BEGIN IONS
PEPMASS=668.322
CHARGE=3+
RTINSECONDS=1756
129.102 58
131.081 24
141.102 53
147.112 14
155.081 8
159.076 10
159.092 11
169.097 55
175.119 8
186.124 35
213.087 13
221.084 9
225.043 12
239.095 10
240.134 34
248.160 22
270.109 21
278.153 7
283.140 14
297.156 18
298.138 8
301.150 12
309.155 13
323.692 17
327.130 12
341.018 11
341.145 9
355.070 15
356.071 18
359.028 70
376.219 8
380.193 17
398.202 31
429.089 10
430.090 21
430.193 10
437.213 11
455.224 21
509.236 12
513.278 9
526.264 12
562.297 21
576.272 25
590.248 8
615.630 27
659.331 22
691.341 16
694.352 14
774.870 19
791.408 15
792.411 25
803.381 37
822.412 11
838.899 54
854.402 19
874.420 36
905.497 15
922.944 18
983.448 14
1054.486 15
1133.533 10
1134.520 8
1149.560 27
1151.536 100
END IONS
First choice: SAPAAGPDGKPAEYEWQTK, probability 0.40; alternatively SAPAAGPDGKAPEYEWQTK, probability 0.35
The peaks leave doubt about the order of one residue pair.
Matched peaks for the first candidate:
y1-H2O	129.102
a2	131.081
int. AP-CO	141.102
y1	147.112
int. GP	155.081
b2	159.076
Imm-W	159.092
int. AP	169.097
int. GK	186.124
int. PD	213.087
int. APA	240.134
y2	248.160
int. GPD	270.109
int. PAAG	297.156
int. PAE	298.138
int. DGK	301.150
b4-H2O	309.155
int. GPDG	327.130
int. AGPD	341.145
y3	376.219
b5-H2O	380.193
b5	398.202
b6-H2O	437.213
b6	455.224
int. PAAGPD	509.236
y4	562.297
y9^2	576.272
int. PAEYE	590.248
y17^3	615.630
y5	691.341
y13^2	774.870
y14^2	803.381
y15^2	838.899
y6	854.402
y16^2	874.420
y17^2	922.944
y7	983.448
y8	1054.486
y9-H2O	1133.533
y9-NH3	1134.520
b13	1149.560
y9	1151.536

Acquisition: The protease here was trypsin. Analysis was carried out on Orbitrap Fusion.